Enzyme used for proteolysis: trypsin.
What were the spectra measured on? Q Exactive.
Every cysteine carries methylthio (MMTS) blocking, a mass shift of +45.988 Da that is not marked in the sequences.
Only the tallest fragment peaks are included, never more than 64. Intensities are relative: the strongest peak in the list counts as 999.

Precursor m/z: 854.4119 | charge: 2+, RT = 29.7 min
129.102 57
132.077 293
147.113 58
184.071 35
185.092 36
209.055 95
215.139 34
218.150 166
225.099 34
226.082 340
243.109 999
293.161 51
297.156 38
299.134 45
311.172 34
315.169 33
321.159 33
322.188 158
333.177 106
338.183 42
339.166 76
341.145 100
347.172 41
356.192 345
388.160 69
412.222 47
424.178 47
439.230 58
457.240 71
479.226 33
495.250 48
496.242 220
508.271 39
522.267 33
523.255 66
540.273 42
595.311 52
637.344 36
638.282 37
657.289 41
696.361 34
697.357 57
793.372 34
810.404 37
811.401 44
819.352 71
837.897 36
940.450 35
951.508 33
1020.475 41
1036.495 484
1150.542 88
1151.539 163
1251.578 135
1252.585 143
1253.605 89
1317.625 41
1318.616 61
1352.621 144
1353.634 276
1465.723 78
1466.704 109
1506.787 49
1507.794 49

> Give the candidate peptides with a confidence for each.
NQLTTNPENTVYDAK
Estimated confidence: confident

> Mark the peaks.
129.102 (y1-H2O), 147.113 (y1), 215.139 (internal-LT), 218.150 (y2), 225.099 (b2-H2O), 226.082 (b2-NH3), 243.109 (b2), 315.169 (y3-H2O), 333.177 (y3), 338.183 (b3-H2O), 339.166 (b3-NH3), 341.145 (internal-NPE), 356.192 (b3), 439.230 (b4-H2O), 457.240 (b4), 496.242 (y4), 540.273 (b5-H2O), 595.311 (y5), 696.361 (y6), 793.372 (y7-NH3), 810.404 (y7), 1036.495 (y9), 1150.542 (y10), 1251.578 (y11), 1252.585 (y11 isotope), 1352.621 (y12), 1465.723 (y13)